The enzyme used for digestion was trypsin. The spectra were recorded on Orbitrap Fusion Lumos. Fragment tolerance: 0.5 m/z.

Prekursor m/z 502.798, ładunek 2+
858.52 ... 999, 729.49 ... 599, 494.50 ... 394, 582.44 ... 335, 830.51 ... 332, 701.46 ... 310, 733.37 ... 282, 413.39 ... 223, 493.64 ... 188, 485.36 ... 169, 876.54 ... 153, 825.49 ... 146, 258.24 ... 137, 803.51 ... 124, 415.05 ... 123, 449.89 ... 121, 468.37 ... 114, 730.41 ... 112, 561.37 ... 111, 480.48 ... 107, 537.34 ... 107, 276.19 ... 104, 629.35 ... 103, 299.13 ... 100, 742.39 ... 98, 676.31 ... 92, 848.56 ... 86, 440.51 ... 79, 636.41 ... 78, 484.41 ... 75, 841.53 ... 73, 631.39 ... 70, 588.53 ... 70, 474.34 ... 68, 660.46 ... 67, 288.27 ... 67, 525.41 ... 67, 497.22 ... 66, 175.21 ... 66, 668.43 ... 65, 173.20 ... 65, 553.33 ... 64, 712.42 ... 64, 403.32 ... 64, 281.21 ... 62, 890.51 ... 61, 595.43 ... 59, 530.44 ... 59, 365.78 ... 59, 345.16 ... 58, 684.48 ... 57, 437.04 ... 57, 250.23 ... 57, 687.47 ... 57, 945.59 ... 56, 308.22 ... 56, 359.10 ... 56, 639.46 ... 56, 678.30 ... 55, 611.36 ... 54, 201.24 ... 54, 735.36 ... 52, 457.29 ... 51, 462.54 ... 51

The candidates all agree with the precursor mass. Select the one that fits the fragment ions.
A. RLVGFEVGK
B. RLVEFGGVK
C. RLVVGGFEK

RLVVGGFEK, option C. Matched b and y ions: 4 for A, 4 for B and 11 for C.

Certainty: 0.99
Fragment matches:
b8+ 858.52
b7+ 729.49
b6+ 582.44
a8+ or y8-H2O+ 830.51
a7+ 701.46
parent-H2O++ 493.64
y2-H2O+ 258.24
b4+ 468.37
b7+ M+1 730.41
y4+ 480.48
y5+ 537.34
y2+ 276.19
y8+ 848.56
y6+ 636.41
b8-NH3+ 841.53
b5+ 525.41
b7-NH3+ 712.42
y7+ 735.36